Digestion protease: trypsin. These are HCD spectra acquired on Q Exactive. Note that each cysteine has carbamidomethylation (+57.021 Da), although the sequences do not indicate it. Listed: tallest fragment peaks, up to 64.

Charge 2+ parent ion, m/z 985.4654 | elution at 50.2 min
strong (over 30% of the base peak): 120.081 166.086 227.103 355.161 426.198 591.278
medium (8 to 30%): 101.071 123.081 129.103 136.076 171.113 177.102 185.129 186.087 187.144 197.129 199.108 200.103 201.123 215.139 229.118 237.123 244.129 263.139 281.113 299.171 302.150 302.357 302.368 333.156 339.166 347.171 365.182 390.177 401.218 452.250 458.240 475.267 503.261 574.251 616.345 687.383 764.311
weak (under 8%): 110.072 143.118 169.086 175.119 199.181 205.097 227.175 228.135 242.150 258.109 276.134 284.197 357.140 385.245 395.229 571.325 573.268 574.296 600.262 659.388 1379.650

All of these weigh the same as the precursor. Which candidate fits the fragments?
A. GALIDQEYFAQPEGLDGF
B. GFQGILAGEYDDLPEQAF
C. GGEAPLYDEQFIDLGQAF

GFQGILAGEYDDLPEQAF, listed as B.

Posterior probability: 99%
Peak annotations: 101.071: imm(Q) | 120.081: imm(F) | 136.076: imm(Y) | 166.086: y1 | 177.102: a2 | 205.097: b2 | 237.123: y2 | 242.150: internal LAG | 258.109: internal AGE | 284.197: internal GIL | 299.171: internal QGI | 333.156: b3 | 347.171: y3-H2O | 355.161: internal PEQ | 365.182: y3 | 390.177: b4 | 426.198: internal PEQA | 475.267: a5 | 503.261: b5 | 573.268: y5-H2O | 574.251: y5-NH3 | 591.278: y5 | 616.345: b6 | 659.388: a7 | 687.383: b7 | 1379.650: b13